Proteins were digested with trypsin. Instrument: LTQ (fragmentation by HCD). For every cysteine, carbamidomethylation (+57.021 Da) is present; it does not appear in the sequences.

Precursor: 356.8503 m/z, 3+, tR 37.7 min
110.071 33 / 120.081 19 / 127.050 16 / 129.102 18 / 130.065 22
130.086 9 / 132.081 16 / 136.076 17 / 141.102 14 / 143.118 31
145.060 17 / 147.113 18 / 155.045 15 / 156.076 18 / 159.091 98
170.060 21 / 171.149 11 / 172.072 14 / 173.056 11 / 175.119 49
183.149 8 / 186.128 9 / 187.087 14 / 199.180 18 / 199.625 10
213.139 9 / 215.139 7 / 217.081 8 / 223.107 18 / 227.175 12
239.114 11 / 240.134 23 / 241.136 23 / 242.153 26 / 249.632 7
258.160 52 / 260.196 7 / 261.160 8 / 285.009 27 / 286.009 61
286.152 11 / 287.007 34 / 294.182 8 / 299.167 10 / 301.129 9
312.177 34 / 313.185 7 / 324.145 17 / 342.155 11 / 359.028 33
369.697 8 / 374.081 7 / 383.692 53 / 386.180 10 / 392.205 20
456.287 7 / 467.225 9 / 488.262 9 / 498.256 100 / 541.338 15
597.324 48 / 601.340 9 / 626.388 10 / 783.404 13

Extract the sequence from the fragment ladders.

Given a precursor m/z of 356.8503 and a charge of 3+, the neutral mass equals 1067.529 Da.

y ions in order from the C-terminus, measured from water plus a proton (19.018):
y1 175.119: +156.101 = R
y2 312.177: +137.058 = H
y3 498.256: +186.079 = W
y4 597.324: +99.068 = V
y5 783.404: +186.080 = W
Beyond the last y ion, up to the whole peptide (MH+): 285.13 = perhaps E + R, or V + W (order unknown)

Partial sequence: [gap 285.13]WVWHR.

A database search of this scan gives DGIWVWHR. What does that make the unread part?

- DGI: calculated 285.132, observed 285.13
Total: 1067.530 Da calculated, 1067.529 Da from the precursor.

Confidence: 99%
Fragment ions: 175.12 (y1 +R); 312.18 (y2 +H); 498.26 (y3 +W); 249.63 (y3^2); 597.32 (y4 +V); 299.17 (y4^2); 783.40 (y5 +W); 392.21 (y5^2); 173.06 (b2 +DG); 383.69 (y5-NH3^2); 155.05 (b2-H2O); 145.06 (a2); 110.07 (imm. H); 159.09 (imm. W)